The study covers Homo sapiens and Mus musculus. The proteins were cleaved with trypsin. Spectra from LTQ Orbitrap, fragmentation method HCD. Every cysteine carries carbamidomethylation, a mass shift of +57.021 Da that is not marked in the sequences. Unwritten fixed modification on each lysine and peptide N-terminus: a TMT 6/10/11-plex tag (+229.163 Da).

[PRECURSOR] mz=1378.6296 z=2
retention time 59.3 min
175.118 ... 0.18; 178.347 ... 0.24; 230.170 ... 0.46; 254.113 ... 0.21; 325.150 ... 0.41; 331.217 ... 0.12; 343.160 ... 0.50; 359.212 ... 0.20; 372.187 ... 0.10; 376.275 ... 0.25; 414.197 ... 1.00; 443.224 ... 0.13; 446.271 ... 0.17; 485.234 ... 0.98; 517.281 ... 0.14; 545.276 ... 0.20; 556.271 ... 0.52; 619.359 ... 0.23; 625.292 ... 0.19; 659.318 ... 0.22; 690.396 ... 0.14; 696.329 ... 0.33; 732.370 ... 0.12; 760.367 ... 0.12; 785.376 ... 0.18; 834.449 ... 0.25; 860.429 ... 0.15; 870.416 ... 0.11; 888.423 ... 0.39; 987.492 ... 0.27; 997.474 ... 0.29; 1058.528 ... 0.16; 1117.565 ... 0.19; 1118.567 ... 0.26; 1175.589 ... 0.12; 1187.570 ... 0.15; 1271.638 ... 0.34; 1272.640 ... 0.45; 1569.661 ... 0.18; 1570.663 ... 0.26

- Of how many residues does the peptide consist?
  Its length is 22 residues.

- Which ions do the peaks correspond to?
  y1 (175.118); y4 (446.271); y8 (997.474); y13 (1569.661); b1 (359.212); b3 (545.276); b4 (659.318); b5 (760.367); b6 (888.423); b7 (987.492); b8 (1058.528); b9 (1187.570); b6-H2O (870.416); a1 (331.217); a3 (517.281); a5 (732.370); a6 (860.429); internal NTQV (443.224); cleaved tag (230.170); y13 iso1 (1570.663)

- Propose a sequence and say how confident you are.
  EGENTQVAEPEACDQMYESLAR
How sure: 90%
Lower-ranked matches: -